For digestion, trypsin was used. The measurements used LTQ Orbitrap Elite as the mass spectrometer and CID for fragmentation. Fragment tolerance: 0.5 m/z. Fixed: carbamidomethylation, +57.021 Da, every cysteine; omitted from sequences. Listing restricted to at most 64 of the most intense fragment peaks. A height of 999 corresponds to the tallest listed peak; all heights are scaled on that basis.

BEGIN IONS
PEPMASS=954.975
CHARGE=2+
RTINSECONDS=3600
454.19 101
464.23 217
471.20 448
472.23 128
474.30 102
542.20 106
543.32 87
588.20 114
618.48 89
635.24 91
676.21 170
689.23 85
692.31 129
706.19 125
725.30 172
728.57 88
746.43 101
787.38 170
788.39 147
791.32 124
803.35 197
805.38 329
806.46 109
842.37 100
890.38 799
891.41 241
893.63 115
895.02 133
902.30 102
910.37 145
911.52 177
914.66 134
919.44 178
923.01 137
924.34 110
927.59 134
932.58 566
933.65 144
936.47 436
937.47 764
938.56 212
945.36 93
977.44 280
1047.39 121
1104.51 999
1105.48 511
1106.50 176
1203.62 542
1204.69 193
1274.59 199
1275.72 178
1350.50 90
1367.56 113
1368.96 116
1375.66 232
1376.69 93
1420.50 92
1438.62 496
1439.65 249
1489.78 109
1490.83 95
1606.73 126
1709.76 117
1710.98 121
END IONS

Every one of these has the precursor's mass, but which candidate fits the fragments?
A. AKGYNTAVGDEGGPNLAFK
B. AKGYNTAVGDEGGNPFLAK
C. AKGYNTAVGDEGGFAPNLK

Answer: C (AKGYNTAVGDEGGFAPNLK).

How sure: 0.99
Identified fragments:
471.20  y4
472.23  y4 iso1
542.20  y5
635.24  b6
689.23  b7-NH3 or y6
706.19  b7
746.43  y7
787.38  b8-H2O
803.35  y8
805.38  b8
806.46  b8 iso1
919.44  y18 2+
932.58  y9
933.65  y9 iso1
977.44  b10
1047.39  y10
1104.51  y11
1105.48  y11 iso1
1203.62  y12
1204.69  y12 iso1
1274.59  y13
1275.72  y13 iso1
1350.50  b14-NH3
1367.56  b14
1375.66  y14
1376.69  y14 iso1
1438.62  b15
1439.65  b15 iso1
1489.78  y15
1490.83  y15 iso1
1709.76  y17